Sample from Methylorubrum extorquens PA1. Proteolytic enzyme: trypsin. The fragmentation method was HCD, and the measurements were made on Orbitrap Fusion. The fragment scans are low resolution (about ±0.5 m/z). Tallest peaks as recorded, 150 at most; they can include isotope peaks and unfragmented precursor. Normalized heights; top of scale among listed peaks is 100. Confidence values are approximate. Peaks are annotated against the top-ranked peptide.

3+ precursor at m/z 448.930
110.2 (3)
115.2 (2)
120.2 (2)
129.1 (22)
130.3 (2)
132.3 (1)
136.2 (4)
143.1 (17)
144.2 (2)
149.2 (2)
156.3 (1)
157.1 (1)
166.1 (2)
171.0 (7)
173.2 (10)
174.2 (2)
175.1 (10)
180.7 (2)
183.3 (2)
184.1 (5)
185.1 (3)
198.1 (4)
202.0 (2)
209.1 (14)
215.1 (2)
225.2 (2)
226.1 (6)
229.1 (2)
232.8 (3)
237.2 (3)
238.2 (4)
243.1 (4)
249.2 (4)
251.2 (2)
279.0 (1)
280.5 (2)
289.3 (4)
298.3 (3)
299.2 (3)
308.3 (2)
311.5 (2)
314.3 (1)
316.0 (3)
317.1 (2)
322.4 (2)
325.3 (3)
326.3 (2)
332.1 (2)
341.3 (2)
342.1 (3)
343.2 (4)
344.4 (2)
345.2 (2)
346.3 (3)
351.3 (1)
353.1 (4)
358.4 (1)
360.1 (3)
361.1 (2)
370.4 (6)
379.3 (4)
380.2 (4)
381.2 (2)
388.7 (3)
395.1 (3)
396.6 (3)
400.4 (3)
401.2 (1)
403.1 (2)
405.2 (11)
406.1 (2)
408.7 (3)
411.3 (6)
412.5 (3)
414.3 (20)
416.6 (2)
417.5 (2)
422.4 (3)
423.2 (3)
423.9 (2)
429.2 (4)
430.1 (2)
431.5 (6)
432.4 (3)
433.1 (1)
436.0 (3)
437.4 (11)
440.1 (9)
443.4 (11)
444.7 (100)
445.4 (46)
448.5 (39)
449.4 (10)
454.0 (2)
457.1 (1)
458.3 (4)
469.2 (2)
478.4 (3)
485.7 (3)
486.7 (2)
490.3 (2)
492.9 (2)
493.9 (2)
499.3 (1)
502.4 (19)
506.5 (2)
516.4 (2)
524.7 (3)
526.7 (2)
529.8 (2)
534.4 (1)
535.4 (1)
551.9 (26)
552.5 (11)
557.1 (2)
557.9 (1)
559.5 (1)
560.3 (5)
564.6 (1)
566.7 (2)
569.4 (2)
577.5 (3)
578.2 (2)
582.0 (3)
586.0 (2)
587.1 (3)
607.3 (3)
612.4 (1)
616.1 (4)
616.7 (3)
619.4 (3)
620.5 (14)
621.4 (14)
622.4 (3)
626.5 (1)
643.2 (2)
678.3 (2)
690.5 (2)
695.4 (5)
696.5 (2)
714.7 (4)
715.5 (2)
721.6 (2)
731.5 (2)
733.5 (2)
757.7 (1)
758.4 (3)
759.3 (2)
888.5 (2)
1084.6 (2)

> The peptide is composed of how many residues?
The peptide is 11 residues long.

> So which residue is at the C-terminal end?
That is arginine (R).

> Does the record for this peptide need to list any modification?
No modification to report.

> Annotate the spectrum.
175.1 y1, 478.4 y3, 690.5 y5, 444.7 y7++, 502.4 y8++, 551.9 y9++, 243.1 b2, 342.1 b3, 440.1 b4-NH3, 215.1 a2

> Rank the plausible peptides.
NKVDPTLVFRR [confident, 99%]

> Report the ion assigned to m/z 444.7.
mz=444.7; ion=y7++; description=the last 7 residues (PTLVFRR), charge 2+